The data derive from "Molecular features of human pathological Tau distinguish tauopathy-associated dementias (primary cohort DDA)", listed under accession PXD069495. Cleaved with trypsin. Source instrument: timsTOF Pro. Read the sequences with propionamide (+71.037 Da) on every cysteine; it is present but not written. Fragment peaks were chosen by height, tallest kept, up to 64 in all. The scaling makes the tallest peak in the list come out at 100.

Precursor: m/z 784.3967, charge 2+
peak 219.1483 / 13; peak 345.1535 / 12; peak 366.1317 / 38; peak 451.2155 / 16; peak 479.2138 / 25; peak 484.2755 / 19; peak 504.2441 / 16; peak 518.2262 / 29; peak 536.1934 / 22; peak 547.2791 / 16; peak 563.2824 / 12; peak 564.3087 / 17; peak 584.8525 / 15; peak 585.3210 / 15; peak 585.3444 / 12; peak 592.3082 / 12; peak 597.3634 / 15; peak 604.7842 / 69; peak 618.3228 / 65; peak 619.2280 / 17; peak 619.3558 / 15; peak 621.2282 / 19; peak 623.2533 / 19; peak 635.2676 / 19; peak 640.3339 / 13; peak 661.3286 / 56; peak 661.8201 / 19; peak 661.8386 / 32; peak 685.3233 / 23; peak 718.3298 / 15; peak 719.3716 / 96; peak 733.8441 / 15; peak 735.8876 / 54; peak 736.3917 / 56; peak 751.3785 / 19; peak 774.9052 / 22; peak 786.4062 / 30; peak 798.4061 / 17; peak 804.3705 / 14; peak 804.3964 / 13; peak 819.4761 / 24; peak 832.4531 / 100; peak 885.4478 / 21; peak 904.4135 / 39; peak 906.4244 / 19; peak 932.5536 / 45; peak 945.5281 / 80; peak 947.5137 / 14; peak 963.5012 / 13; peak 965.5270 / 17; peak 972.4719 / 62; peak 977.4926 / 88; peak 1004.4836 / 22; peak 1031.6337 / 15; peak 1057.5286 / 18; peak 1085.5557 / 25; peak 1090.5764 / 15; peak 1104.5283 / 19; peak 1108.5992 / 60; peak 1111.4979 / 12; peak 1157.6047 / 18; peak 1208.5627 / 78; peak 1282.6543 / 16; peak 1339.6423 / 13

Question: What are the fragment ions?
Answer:
y5 618.32
y6 719.37
y7 832.45
y8 945.53
y9 1108.60
y10 1282.65
b5 623.25
y9-H2O 1090.58
b6-H2O 718.33

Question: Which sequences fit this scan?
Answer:
- GDLCYLLTSQIDR (99%)
Likely co-fragmented peptide: NISFTVWDVGGQDK (2+, m/z 783.38): y5 504.24, b5 563.28, y8 904.41, y10 1104.53